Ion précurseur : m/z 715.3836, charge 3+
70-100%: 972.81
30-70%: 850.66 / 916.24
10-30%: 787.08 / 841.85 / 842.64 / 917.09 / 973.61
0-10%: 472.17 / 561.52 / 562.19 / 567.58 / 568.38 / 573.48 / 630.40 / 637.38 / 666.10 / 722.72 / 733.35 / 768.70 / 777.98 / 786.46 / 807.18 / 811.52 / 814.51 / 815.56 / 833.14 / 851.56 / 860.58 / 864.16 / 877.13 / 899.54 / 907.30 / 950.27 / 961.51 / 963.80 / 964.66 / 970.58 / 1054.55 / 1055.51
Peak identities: 472.17 = y4; 567.58 = y15+++; 630.40 = y11++; 666.10 = y12++; 786.46 = y14++ or a7; 814.51 = b7; 841.85 = y15-H2O++ or y15-NH3++; 850.66 = y15++; 860.58 = y7; 916.24 = y16++; 961.51 = y8; 972.81 = y17++
Call: TVLMQQIANAITHNHPEVK - high, 99%
Mods: none
Explained intensity: 61%
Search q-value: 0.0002
Measured neutral mass: 2143.129 Da

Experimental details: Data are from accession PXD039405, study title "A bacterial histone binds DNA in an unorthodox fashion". The protease here was trypsin. Fragmentation mode: CID. Fragment masses are of low resolution, good to about 0.5 m/z.